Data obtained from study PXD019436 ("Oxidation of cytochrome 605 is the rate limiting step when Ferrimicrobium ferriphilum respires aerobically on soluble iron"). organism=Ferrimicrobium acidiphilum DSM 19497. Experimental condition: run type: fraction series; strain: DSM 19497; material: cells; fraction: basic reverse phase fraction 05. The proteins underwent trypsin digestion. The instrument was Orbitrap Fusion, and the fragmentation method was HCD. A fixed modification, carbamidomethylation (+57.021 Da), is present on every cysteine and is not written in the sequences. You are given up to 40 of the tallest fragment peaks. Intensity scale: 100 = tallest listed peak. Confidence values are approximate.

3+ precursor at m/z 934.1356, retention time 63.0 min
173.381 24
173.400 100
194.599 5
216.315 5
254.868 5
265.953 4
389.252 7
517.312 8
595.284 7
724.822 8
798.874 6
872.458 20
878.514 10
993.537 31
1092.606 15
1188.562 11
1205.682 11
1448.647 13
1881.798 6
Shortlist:
  APGTM(ox)VSIVSNDMEFLVDTFLQTIR - 90%
Formula: C123H198N30O40S2 | Backbone bonds with an ion: 8 of 24 | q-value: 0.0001 | Order taken from the database: A1-V9, S10-D12, M13-E14, F15-L16, T19-L21, T23-R25
Fragment annotation: 389.252: y3, 517.312: y4, 872.458: b9, 878.514: y7, 993.537: y8, 1092.606: y9, 1188.562: b12, 1448.647: b14